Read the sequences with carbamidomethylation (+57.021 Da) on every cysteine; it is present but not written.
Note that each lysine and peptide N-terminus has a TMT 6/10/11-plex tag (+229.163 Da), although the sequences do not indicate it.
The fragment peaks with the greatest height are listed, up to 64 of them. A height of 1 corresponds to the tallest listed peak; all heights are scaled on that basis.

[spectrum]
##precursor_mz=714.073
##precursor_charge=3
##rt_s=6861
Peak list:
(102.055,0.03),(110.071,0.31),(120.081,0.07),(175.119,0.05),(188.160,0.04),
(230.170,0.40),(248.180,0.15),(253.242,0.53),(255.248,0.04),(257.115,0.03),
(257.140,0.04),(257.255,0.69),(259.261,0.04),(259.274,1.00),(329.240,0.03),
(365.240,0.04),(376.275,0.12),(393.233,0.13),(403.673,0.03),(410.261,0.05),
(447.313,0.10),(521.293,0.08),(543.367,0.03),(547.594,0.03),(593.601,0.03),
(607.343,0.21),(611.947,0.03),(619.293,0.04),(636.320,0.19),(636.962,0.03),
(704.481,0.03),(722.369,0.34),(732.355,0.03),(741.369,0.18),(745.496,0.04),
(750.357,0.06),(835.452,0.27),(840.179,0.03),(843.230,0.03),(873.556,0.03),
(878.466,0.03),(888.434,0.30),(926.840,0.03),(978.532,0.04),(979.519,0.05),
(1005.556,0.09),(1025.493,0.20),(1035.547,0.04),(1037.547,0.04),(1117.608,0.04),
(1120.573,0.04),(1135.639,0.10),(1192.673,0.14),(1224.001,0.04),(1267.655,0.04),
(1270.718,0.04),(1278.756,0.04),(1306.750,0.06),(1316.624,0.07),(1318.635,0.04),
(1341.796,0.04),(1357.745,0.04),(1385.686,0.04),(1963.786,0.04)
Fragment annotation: 376.275 y1, 447.313 y2, 607.343 y3, 722.369 y4, 835.452 y5, 1005.556 y7, 1267.655 y9, 745.496 b3, 873.556 b4, 1135.639 b6, 1192.673 b7, 120.081 imm(F), 230.170 tag ion
Putative peptide: KTGQFDGIIDCAK - 0.99
PTMs: only the fixed ones
Molecular formula: C86[13C]12H161N20[15N]3O27S
Intensity explained: 27%
Precursor neutral mass: 2139.197 Da

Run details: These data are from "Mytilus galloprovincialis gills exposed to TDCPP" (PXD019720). Sample organism: Mytilus galloprovincialis. The proteins underwent trypsin digestion. Spectrometer: LTQ Orbitrap Elite.